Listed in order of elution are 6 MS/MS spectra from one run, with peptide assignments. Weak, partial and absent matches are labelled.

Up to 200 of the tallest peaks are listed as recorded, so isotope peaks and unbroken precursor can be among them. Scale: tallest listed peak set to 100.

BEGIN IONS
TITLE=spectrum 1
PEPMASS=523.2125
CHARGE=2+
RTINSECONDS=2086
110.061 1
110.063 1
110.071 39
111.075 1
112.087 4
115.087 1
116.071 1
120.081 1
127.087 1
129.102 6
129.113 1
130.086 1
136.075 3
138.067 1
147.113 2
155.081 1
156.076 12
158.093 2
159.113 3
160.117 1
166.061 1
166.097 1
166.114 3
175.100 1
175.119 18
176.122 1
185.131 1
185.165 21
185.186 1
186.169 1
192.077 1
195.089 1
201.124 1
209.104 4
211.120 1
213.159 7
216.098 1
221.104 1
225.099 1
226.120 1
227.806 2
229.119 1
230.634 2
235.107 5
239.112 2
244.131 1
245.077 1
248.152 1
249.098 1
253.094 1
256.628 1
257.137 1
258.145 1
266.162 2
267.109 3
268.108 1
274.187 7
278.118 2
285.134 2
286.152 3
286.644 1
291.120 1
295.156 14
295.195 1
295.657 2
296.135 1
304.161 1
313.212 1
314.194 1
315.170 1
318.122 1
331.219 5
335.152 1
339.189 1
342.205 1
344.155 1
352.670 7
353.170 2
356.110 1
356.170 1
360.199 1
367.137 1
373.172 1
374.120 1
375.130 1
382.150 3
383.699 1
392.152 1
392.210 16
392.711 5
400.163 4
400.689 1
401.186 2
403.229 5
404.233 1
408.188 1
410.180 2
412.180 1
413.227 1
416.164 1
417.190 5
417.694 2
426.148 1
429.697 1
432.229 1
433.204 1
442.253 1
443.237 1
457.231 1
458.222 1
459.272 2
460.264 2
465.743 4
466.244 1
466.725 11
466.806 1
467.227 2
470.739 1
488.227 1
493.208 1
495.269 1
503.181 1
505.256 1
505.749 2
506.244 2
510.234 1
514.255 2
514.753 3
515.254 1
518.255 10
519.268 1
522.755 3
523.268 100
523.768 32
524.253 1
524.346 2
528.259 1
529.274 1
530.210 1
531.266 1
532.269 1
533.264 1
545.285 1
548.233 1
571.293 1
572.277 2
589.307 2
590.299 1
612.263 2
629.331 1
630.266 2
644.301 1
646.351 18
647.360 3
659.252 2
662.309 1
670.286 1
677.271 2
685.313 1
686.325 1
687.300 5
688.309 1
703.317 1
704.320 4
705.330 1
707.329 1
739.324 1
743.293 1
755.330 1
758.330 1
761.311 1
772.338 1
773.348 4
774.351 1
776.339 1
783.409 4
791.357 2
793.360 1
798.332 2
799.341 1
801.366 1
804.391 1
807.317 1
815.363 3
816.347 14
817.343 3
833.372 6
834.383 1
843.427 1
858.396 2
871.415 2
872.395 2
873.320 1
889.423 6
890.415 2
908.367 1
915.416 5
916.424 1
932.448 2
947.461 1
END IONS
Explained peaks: none made
First choice: unidentified

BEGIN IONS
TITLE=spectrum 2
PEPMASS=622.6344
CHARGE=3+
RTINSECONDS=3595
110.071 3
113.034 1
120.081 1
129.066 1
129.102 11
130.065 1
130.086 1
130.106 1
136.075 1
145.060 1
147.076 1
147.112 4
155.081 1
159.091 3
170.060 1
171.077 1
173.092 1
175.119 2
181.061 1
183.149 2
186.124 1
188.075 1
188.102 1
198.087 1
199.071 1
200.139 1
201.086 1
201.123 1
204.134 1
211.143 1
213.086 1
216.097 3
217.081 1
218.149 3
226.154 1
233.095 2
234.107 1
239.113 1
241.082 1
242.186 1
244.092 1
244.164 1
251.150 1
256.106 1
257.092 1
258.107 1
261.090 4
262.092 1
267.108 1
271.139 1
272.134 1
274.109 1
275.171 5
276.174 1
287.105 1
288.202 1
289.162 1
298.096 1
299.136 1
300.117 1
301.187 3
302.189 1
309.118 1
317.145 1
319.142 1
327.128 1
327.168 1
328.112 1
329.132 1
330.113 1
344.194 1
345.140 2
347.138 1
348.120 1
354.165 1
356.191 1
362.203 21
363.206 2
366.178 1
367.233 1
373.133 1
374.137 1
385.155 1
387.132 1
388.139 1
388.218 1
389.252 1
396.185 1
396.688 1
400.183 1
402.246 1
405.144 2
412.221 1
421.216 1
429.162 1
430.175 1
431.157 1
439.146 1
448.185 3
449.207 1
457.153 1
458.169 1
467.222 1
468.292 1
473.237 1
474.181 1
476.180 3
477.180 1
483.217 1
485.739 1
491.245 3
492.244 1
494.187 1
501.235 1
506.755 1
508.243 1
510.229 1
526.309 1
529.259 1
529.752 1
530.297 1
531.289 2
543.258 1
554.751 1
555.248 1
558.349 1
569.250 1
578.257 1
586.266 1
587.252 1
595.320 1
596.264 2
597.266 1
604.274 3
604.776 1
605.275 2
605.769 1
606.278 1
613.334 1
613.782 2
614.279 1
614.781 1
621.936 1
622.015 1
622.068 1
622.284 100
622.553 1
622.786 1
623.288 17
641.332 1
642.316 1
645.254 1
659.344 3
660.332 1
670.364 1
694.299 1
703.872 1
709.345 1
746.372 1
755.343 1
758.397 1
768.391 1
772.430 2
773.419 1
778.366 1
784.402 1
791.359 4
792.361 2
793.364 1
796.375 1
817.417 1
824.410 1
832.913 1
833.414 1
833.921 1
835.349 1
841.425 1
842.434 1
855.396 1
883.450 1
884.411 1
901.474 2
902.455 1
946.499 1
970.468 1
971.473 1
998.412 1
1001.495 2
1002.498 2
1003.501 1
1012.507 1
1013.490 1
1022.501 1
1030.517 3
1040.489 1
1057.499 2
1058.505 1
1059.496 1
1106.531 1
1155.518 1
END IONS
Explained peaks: {"110.071": "H immonium", "129.102": "y_1-18", "130.086": "y_1-17", "130.106": "y_1-18 M+1", "147.112": "y_1", "186.124": "y_2-18", "204.134": "y_2", "239.113": "a_2", "267.108": "b_2", "301.187": "y_3", "302.189": "y_3 M+1", "366.178": "b_3", "412.221": "y_4-17", "449.207": "b_4-18", "467.222": "b_4", "530.297": "y_5", "554.751": "b_10(2+)", "578.257": "b_5-18", "596.264": "b_5", "597.266": "b_5 M+1", "604.274": "b_11(2+)", "604.776": "b_11(2+) M+1", "641.332": "y_6-18", "642.316": "y_6-17", "659.344": "y_6", "709.345": "b_6", "758.397": "y_7", "768.391": "a_7", "778.366": "b_7-18", "796.375": "b_7"}
First choice: HEVTEISNT[Dehydrated]DVETQPGK
Confidence: 15%
Not ruled out: HEVTEISNTD[Dehydrated]VETQPGK - 15%; HEVTEIS[Dehydrated]NTDVETQPGK - 10%
The peaks do not settle the modification site.

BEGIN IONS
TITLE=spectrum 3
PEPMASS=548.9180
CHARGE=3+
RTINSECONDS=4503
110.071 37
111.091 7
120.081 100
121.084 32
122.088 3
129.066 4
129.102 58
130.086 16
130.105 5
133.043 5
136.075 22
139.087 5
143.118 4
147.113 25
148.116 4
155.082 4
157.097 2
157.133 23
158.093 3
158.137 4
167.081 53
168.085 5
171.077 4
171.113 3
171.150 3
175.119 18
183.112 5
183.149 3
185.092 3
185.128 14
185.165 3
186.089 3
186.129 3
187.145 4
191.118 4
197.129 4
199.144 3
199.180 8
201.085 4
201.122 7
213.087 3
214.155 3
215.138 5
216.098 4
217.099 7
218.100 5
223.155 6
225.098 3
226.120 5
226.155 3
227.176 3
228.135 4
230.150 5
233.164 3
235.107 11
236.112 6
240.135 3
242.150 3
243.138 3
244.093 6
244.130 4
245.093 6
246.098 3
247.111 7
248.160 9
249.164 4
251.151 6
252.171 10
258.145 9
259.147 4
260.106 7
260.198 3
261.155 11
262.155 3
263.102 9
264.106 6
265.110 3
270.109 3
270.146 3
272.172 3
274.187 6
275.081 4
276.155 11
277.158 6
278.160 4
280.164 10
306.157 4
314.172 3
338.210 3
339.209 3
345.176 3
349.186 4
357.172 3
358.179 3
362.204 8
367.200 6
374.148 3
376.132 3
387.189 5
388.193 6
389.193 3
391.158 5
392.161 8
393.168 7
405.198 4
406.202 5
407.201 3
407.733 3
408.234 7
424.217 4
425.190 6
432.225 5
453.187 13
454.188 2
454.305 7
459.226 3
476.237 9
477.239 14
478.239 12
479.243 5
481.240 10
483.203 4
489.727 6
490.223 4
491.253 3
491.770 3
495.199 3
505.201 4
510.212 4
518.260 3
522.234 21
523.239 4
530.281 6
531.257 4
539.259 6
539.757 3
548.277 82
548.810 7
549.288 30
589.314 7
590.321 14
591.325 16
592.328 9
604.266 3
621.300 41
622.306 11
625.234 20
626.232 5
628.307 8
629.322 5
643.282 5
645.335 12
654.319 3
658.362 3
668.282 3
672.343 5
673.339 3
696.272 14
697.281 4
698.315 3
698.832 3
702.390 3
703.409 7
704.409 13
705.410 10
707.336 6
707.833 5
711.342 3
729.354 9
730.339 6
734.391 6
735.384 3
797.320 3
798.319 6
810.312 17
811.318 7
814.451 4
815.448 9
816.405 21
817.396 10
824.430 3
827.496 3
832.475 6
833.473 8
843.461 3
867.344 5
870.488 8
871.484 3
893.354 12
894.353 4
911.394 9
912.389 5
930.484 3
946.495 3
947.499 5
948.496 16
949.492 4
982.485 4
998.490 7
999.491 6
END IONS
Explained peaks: {"110.071": "H immonium", "120.081": "F immonium", "129.102": "y_1-18", "130.086": "y_1-17", "130.105": "y_1-18 M+1", "133.043": "C(cam) immonium", "147.113": "y_1", "148.116": "y_1 M+1", "217.099": "a_2", "230.150": "y_2-18", "244.093": "int(GDA)", "245.093": "b_2", "246.098": "b_2 M+1", "248.160": "y_2", "345.176": "y_3-17", "362.204": "y_3", "374.148": "int(VC[Carbamidomethyl]N)", "425.190": "a_4", "453.187": "b_4", "454.188": "b_4 M+1", "505.201": "y_4-17", "510.212": "b_5", "522.234": "y_4", "523.239": "y_4 M+1", "604.266": "y_5-17", "621.300": "y_5", "622.306": "y_5 M+1", "625.234": "b_6", "626.232": "b_6 M+1", "668.282": "a_7", "696.272": "b_7", "697.281": "b_7 M+1", "734.391": "y_6", "810.312": "b_8", "811.318": "b_8 M+1", "893.354": "b_9-18", "894.353": "b_9-18 M+1"}
First choice: FN[Ammonia-loss]AHGDANTIVC[Carbamidomethyl]NTK
Confidence: 70%

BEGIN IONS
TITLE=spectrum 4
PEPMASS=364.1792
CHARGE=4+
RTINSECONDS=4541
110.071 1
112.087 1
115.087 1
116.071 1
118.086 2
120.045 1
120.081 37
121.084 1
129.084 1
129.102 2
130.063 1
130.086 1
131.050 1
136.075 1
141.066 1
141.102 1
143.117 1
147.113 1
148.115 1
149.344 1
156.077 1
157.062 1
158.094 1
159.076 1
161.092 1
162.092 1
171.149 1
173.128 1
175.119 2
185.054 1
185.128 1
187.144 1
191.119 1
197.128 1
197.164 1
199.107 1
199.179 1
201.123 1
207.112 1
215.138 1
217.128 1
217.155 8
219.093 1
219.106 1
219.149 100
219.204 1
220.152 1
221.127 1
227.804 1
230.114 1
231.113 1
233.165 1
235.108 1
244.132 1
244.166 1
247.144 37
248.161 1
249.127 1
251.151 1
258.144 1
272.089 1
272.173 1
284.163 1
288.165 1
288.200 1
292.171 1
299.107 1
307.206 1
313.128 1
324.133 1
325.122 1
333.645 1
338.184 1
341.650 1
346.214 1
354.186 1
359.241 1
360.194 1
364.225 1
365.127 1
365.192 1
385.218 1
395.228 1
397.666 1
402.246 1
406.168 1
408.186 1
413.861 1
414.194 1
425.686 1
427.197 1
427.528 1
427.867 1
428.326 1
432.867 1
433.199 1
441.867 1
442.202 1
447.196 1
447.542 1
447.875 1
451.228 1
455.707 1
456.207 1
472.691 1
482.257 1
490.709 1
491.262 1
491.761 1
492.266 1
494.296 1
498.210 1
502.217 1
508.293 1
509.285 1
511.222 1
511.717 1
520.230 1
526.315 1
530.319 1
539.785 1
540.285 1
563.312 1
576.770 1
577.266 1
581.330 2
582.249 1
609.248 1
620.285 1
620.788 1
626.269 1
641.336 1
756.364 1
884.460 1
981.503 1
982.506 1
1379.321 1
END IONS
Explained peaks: none made
First choice: none found

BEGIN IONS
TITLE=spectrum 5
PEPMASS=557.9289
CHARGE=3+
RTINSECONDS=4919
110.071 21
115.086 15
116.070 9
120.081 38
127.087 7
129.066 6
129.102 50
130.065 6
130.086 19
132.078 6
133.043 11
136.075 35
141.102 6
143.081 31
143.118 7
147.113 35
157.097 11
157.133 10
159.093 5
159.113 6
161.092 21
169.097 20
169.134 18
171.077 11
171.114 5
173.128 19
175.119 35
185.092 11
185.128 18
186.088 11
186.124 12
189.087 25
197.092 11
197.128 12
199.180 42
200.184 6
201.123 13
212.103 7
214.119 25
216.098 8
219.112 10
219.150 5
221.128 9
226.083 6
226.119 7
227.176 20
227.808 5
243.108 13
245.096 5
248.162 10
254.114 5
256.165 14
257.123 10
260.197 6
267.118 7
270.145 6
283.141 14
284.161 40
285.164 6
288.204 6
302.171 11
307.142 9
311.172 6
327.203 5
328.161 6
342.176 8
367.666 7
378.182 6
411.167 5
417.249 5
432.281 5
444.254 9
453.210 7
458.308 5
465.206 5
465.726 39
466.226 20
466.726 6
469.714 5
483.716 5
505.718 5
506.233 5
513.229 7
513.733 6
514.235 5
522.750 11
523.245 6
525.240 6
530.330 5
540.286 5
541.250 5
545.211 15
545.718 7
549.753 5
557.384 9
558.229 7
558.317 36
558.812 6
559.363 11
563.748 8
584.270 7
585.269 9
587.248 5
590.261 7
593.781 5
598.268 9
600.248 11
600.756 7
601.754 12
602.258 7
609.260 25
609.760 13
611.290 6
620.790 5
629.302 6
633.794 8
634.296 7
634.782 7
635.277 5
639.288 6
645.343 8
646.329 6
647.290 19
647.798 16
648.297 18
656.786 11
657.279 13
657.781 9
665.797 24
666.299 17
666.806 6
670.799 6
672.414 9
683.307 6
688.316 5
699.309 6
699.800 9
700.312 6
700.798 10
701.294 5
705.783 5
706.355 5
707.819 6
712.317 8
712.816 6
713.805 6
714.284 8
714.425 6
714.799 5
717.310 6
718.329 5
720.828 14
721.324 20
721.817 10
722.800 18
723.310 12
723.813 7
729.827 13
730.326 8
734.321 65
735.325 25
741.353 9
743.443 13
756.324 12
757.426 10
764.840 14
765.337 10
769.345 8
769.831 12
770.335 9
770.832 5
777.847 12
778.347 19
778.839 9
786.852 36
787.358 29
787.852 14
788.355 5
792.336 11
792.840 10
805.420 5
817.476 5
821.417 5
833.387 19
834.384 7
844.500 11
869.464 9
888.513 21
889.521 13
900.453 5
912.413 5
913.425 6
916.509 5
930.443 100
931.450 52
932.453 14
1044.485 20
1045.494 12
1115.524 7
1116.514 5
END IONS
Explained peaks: {"129.102": "y_1-18", "130.086": "y_1-17", "133.043": "C(cam) immonium", "147.113": "y_1", "186.124": "a_2", "197.092": "b_2-17", "214.119": "b_2", "307.142": "y_2", "342.176": "b_3", "378.182": "y_3", "506.233": "y_4", "600.248": "y_11-18(2+)", "609.260": "y_11(2+)", "609.760": "y_11(2+) M+1", "656.786": "y_12-18(2+)", "657.279": "y_12-17(2+)", "657.781": "y_12-17(2+) M+1", "665.797": "y_12(2+)", "666.299": "y_12(2+) M+1", "666.806": "y_12(2+) M+2", "706.355": "y_6", "720.828": "y_13-18(2+)", "721.324": "y_13-17(2+)", "729.827": "y_13(2+)", "730.326": "y_13(2+) M+1", "777.847": "y_14-18(2+)", "778.347": "y_14-17(2+)", "786.852": "y_14(2+)", "787.358": "y_14(2+) M+1", "787.852": "y_14(2+) M+2", "788.355": "y_14(2+) M+3"}
First choice: VNQIGSVTESLQAC[Carbamidomethyl]K, carrying a potassium ion in place of a proton (+37.956 Da) at an undetermined site
Confidence: 45%
Not ruled out: VNQIGSVTESIQAC[Carbamidomethyl]K with a potassium ion in place of a proton (+37.956 Da); the site is not settled - 45%
Leucine and isoleucine cannot be told apart here.

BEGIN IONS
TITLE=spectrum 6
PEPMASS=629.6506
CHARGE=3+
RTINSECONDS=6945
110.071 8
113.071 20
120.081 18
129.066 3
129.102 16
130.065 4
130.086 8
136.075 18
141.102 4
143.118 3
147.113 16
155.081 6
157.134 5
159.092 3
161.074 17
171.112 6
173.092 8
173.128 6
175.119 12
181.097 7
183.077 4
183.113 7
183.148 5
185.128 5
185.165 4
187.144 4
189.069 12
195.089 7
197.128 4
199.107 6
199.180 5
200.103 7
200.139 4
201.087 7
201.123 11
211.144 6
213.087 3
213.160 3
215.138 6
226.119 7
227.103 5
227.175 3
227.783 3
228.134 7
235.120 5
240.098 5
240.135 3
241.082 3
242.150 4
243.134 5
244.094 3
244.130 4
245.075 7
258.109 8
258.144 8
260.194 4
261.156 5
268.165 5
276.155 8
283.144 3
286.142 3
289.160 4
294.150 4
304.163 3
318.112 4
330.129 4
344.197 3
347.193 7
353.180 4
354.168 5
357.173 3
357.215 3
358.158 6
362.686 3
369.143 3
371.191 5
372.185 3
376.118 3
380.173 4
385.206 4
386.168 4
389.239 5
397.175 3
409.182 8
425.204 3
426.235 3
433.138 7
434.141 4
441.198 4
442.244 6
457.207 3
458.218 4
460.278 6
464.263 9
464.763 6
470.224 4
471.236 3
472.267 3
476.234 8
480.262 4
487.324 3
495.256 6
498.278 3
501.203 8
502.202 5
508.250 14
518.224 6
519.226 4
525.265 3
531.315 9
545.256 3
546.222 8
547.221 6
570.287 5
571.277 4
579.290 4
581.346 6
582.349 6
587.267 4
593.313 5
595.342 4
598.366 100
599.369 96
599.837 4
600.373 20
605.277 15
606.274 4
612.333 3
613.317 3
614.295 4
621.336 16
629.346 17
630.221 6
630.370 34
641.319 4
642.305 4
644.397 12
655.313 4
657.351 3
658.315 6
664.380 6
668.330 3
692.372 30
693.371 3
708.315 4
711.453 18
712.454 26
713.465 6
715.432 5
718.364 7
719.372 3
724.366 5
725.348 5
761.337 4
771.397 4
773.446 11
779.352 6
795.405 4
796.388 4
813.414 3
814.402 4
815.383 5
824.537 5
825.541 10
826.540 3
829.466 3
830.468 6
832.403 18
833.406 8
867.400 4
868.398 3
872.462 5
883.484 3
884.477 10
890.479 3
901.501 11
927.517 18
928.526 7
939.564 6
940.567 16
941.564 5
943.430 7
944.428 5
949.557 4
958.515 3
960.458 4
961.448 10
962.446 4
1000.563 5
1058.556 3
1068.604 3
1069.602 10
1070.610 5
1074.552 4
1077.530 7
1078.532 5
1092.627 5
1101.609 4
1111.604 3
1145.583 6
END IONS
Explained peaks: {"129.102": "y_1-18", "130.086": "y_1-17", "147.113": "y_1", "183.077": "b_2-17", "200.103": "b_2", "258.144": "y_2-18", "276.155": "y_2", "347.193": "y_3", "457.207": "b_4", "476.234": "y_4", "570.287": "b_5", "587.267": "y_5-18", "605.277": "y_5", "641.319": "b_6", "718.364": "y_6", "719.372": "y_6 M+1", "724.366": "b_7-18", "725.348": "b_7-17", "795.405": "b_8-18", "796.388": "b_8-17", "813.414": "b_8", "814.402": "y_7-18", "815.383": "y_7-17", "832.403": "y_7", "833.406": "y_7 M+1", "943.430": "y_8-18", "944.428": "y_8-18 M+1", "961.448": "y_8", "962.446": "y_8 M+1"}
First choice: AQEQLATALQ[Deamidated]NLEEAEK
Confidence: 85%
Molecular formula: C79H131N21O32
Source protein: Tropomyosin alpha-4 chain (Tpm4, Q6IRU2)

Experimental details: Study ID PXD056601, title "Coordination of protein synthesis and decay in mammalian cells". This one is from Mus musculus. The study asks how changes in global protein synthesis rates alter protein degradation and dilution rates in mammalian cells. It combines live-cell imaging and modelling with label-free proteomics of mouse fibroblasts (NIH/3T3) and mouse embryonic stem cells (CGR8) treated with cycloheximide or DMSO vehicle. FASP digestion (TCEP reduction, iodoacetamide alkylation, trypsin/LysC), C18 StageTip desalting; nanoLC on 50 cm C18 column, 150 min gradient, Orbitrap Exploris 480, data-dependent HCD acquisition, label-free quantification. The digesting enzyme was trypsin. Acquired on Orbitrap Exploris 480 with HCD.